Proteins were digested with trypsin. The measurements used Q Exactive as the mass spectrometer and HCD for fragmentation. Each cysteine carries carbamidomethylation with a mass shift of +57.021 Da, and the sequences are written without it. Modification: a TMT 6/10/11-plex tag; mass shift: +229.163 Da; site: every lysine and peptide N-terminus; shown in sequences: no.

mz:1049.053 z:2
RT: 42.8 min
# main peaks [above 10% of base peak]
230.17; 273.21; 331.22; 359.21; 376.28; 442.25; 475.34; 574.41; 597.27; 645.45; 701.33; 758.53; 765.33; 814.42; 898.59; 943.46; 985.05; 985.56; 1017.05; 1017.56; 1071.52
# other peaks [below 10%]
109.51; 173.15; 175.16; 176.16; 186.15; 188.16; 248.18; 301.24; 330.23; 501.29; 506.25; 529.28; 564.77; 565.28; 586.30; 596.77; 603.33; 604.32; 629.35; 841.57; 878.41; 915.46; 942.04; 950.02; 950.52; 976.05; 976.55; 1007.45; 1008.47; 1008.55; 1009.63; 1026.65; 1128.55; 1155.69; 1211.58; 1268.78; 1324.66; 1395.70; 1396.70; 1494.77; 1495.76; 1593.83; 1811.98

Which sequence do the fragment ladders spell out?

From precursor m/z 1049.053 and charge 2+, the neutral mass comes to 2096.091 Da.

Start at 19.018 (water plus a proton) and follow the y series from the C-terminus:
y1 376.28: +357.26 = K(+229.16)
y2 475.34: +99.06 = V
y3 574.41: +99.07 = V
y4 645.45: +71.04 = A
y5 758.53: +113.08 = L/I
How far from the last y ion to MH+? 1338.57 = residues left unassigned

The b series is read from the N-terminus and starts from a proton (1.007):
b1 359.21: +358.20 = E with the terminal +229.16
b2 506.25: +147.04 = M(+15.99)
b? 765.33: +259.08 = perhaps C(+57.02) + V, or M + Q (order unknown)
b? 878.41: +113.08 = L/I
b? 1007.45: +129.04 = E

The complement of y 758.53 lies 332.13 from b 1007.45: residues left unassigned

That gives EM(ox)(259.08 Da)LE(332.13 Da)LAVVK; these steps do not settle the rest. Leu and Ile weigh the same, so both are written L.

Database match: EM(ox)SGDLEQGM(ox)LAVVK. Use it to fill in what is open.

259.08: SGD, 259.080 by calculation
332.13: QGM(ox), 332.115 by calculation
Peptide mass: 2096.090 Da (calculated).

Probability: 99%
Annotated peaks: 376.28 y1, 230.17 intact tag, 701.33 b5-CH4SO, 475.34 y2, 359.21 b1, 331.22 a1, 574.41 y3, 1017.56 precursor-CH4SO^2+ M+1, 943.46 b7-CH4SO, 645.45 y4, 765.33 b5, 442.25 b2-CH4SO, 898.59 y7-CH4SO, 1017.05 precursor-CH4SO^2+, 1071.52 b8-CH4SO, 758.53 y5, 814.42 b6-CH4SO, 529.28 b3-CH4SO, 1268.78 y10-CH4SO, 1026.65 y8-CH4SO, 878.41 b6, 1007.45 b7, 841.57 y6-CH4SO, 506.25 b2, 586.30 b4-CH4SO, 1128.55 b9-CH4SO, 1155.69 y9-CH4SO